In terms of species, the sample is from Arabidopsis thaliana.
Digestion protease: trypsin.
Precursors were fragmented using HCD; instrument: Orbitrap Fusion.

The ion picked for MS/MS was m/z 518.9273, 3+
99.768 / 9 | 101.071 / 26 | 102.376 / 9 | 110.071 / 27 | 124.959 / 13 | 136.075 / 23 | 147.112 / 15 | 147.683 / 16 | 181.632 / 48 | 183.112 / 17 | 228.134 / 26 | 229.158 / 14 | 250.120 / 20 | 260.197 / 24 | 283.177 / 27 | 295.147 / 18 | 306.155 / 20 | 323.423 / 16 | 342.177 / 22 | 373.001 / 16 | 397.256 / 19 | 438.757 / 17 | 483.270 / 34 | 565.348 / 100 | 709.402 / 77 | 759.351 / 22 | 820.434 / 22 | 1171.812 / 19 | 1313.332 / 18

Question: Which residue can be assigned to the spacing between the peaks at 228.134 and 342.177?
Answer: The observed gap, 114.043, agrees with the residue mass of asparagine (N), 114.043.

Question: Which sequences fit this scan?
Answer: LNNM[Oxidation]TQQGSPAHLK
Confidence: confident

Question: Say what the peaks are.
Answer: Imm-Q at 101.071; Imm-H at 110.071; y1 at 147.112; b2 at 228.134; y2 at 260.197; y5 2+ at 283.177; internal PAH at 306.155; b3 at 342.177; y3 at 397.256; y5 at 565.348; y7 at 709.402; y8-NH3 at 820.434